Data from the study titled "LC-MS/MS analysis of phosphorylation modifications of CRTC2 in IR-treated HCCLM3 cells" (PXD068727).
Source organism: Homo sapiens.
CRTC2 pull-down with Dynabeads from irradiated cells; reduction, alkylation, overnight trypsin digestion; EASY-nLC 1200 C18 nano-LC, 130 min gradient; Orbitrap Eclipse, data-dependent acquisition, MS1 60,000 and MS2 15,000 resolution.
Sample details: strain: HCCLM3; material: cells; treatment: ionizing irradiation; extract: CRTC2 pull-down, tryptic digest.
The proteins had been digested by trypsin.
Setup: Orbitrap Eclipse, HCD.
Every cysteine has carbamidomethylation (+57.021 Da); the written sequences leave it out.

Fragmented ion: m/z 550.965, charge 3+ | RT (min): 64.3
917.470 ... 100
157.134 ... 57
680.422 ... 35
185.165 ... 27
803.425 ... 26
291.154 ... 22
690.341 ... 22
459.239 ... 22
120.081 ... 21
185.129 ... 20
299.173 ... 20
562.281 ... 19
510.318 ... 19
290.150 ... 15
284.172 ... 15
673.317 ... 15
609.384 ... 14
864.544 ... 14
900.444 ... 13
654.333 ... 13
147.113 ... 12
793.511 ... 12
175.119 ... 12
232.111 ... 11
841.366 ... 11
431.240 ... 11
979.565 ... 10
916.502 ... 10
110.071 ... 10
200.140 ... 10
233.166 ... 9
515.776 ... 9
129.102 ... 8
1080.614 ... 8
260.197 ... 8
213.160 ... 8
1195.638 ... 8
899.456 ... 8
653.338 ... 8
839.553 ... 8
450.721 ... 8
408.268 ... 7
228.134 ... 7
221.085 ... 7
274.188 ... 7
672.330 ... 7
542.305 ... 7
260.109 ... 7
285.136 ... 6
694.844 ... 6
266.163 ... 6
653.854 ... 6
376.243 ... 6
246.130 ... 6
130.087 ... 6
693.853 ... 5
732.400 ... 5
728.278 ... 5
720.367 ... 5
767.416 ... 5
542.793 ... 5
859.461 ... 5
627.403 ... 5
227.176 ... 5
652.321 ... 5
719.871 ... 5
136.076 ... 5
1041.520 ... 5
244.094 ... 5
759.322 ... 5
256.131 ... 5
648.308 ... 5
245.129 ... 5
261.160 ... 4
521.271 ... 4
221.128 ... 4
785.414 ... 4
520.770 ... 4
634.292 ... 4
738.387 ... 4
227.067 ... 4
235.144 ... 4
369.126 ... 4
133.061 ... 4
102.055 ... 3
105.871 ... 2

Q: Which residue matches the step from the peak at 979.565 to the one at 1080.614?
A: The residue matching the gap of 101.049 is threonine (T), residue mass 101.048.

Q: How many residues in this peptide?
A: Residue count: 15.

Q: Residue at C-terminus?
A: R, arginine.

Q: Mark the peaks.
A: y1 (175.12), y2 (274.19), y4 (510.32), y5 (609.38), y6 (680.42), y7 (793.51), y8 (864.54), y9 (979.57), y10 (1080.61), y11 (1195.64), y13^2+ (719.87), b2 (213.16), b6 (672.33), y14-H2O^2+ (767.42), b8-NH3 (841.37), a2 (185.17), H immonium (110.07), y13^2+ iso1 (720.37)

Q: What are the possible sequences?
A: VLDQDTDAIAVHVVR
Chance of being right: 99%
Looks chimeric with: AINLQMFHK, charge 2, m/z 551.30; its peaks: y1 (147.11), b2 (185.13), y2 (284.17), b3 (299.17), y3 (431.24), y4 (562.28), y5 (690.34), y6 (803.43), y7 (917.47)